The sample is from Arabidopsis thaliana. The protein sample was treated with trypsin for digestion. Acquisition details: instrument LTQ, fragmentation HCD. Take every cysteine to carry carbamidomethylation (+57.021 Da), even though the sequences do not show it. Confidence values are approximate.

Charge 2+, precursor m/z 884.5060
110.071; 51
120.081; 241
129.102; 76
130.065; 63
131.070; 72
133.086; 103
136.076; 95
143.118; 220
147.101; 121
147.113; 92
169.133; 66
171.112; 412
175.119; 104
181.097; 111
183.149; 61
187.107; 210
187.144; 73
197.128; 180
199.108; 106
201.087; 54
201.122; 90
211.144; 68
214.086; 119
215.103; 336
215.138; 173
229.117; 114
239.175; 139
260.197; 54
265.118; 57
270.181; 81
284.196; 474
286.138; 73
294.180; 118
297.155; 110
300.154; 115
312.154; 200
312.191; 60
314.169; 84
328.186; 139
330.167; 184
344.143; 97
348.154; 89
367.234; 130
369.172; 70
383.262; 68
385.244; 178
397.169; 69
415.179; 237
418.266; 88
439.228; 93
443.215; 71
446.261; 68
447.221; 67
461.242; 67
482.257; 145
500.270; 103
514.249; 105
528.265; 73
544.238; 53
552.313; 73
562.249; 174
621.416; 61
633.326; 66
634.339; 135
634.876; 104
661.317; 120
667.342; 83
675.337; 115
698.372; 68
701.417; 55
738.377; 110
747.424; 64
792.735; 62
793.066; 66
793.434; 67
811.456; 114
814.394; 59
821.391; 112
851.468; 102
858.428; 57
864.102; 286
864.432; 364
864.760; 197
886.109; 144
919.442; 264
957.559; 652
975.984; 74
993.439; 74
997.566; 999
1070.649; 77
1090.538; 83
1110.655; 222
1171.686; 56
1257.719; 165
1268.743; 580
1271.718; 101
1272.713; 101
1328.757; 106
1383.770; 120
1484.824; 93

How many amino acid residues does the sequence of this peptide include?
Residues: 17.

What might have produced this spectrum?
GLLTDPTLPLLTDSALK - confident

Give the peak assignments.
y1-H2O (129.10); a2 (143.12); y1 (147.11); b2 (171.11); y2 (260.20); b3 (284.20); internal PTL-H2O (294.18); internal LTD-H2O (312.15); internal PTL (312.19); internal LTD (330.17); b4-H2O (367.23); b4 (385.24); internal TDPT (415.18); y4 (418.27); b5-H2O (482.26); b5 (500.27); y6 (634.34); y12^2 (634.88); b7 (698.37); y7 (747.42); b8 (811.46); y9 (957.56); y10 (1070.65); y11 (1171.69); y12 (1268.74); y13 (1383.77); y14 (1484.82)

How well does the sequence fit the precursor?
Theory gives m/z 884.5088; the error is then -3.1 ppm.

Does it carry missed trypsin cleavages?
No missed cleavages.

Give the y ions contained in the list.
y1, y2, y4, y6, y7, y9, y10, y11, y12, y13 and y14.

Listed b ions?
b2, b3, b4, b5, b7 and b8.